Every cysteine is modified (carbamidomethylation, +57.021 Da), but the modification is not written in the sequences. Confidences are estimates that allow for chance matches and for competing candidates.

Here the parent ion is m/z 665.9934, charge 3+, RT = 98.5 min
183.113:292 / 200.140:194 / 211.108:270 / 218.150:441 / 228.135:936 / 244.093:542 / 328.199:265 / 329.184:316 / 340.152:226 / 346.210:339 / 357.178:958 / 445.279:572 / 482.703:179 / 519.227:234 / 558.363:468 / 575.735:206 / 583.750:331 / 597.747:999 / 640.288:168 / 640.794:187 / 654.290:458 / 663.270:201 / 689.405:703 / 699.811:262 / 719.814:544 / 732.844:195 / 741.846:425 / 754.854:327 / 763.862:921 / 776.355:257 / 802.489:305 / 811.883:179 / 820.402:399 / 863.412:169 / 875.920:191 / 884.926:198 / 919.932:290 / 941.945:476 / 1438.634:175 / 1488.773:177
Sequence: INELPTEETEIMIVQAK with a calcium ion in place of two protons (+37.947 Da) (unlocalised) (0.90)
From protein: Bromodomain-containing protein 4 (BRD4, O60885)
Location: 161-177
Organism: Homo sapiens
Peak labels:
  200.140 a_2
  211.108 b_2-NH3
  218.150 y_2
  228.135 b_2
  244.093 int(NE)
  328.199 y_3-H2O
  329.184 a_3
  340.152 b_3-NH3
  346.210 y_3
  357.178 b_3
  445.279 y_4
  558.363 y_5
  689.405 y_6
  754.854 y_13-H2O++
  763.862 y_13++
  802.489 y_7
  811.883 y_14-NH3++
  820.402 y_14++
  875.920 y_15-H2O++
  884.926 y_15++
  941.945 y_16++

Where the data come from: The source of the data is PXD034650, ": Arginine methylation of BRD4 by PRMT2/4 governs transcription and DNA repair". The sample derives from Homo sapiens. Recorded for this sample: strain: HEK293T; material: Myc-BRD4 immunoprecipitate gel band; genotype: overexpression of Myc-BRD4. The proteins had been digested by trypsin. Precursors were fragmented using HCD; instrument: Orbitrap Fusion Lumos.